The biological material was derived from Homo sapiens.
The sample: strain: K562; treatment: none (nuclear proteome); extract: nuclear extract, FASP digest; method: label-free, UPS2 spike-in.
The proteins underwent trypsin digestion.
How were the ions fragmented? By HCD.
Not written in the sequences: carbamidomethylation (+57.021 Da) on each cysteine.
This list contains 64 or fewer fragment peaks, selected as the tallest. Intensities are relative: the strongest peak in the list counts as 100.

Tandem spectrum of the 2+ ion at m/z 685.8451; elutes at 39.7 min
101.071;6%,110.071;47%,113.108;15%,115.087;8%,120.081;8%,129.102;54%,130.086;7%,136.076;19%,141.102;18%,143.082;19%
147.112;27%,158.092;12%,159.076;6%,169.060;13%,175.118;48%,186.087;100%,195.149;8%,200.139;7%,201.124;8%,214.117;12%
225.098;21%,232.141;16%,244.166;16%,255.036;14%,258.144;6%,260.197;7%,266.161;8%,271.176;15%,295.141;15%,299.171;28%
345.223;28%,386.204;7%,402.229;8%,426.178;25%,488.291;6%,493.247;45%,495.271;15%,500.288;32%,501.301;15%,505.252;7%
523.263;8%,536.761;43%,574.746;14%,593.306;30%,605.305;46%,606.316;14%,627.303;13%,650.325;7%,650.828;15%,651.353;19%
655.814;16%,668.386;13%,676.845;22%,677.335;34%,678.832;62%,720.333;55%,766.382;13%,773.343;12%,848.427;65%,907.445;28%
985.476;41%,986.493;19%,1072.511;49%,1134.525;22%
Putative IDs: {"ANISHKDMQ[+0.9840]LGR": 0.99}
Mods: deamidation on Q9
Chemical formula: C56H95N19O19S
Theoretical neutral mass: 1369.6772 Da
Taxon: Homo sapiens
Observed mass: 1369.676 Da
Peak annotations:
mz,ion
110.07,H immonium
158.09,a2
169.06,b2-NH3
175.12,y1
186.09,b2
201.12,int(IS)
225.10,int(SH)
232.14,y2
266.16,int(HK)
271.18,a3
299.17,b3
345.22,y3
386.20,b4
493.25,y8++
505.25,b5-H2O
523.26,b5
536.76,y9++
593.31,y10++
605.31,y5
650.33,y11++
651.35,b6
676.85,p-H2O++
677.34,p-NH3++
720.33,y6
766.38,b7
848.43,y7
985.48,y8
1072.51,y9